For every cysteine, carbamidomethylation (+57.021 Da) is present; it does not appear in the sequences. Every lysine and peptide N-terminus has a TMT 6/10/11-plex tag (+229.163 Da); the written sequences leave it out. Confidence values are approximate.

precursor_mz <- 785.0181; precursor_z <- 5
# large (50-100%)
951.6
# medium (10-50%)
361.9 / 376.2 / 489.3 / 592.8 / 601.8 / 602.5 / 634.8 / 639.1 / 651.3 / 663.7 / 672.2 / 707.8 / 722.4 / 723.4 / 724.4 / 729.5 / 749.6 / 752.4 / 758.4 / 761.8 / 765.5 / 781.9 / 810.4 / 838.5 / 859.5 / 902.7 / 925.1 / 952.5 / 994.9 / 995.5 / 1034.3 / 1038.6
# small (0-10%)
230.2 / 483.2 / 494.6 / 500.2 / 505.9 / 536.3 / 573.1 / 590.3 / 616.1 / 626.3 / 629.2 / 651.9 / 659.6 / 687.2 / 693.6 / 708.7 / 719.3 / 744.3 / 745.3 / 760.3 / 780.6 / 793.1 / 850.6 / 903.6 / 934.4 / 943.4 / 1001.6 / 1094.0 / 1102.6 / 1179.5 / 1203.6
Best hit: RRPT(+79.97)PATLVLTSDQSSPEIDEDRIPNPHLK - 90%; else RRPTPAT(+79.97)LVLTSDQSSPEIDEDRIPNPHLK - 10%
The site of the modification is ambiguous.
Mods: phosphorylation on T4
Explained intensity: 55%
From protein: Protein phosphatase 1 regulatory subunit 1A (PPP1R1A, Q13522)
Location: 32-61
Observed mass: 3920.054 Da
Order not fixed by the main ion series: R2-A6, T7-L8, S12-D13, P17-E18, I19-D20, E21-I24, P25-P27
Fragment assignments for the first candidate: 951.6 = y(14)^2+, 361.9 = b(4)-98^2+, 651.3 = b(9)^2+, 707.8 = b(10)^2+, 601.8 = b(8)^2+, 376.2 = y(1), 1038.6 = y(16)^2+, 838.5 = y(12)^2+, 602.5 = b(9)-98^2+ or y(8)^2+, 859.5 = b(13)^2+, 724.4 = y(10)^2+, 749.6 = b(18)^3+ or b(11)-18^2+, 722.4 = b(4)-98, 489.3 = y(2), 765.5 = parent-98^5+, 995.5 = y(15)^2+, 810.4 = b(13)-98^2+, 758.4 = b(11)^2+, 1001.6 = b(16)-18^2+, 494.6 = b(6)^2+, 1179.5 = y(29)^3+, 626.3 = y(3), 1102.6 = y(17)^2+, 934.4 = y(6)

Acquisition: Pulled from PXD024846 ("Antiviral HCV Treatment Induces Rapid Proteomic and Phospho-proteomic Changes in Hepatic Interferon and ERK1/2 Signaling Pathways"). The material is from Homo sapiens. Sample details: material: liver biopsy; clinical group: chronic hepatitis C virus infection; treatment: before and after direct-acting antiviral therapy mixed in TMT plex. These spectra were measured on Orbitrap Fusion. Expect fragment mass errors of up to 0.5 m/z.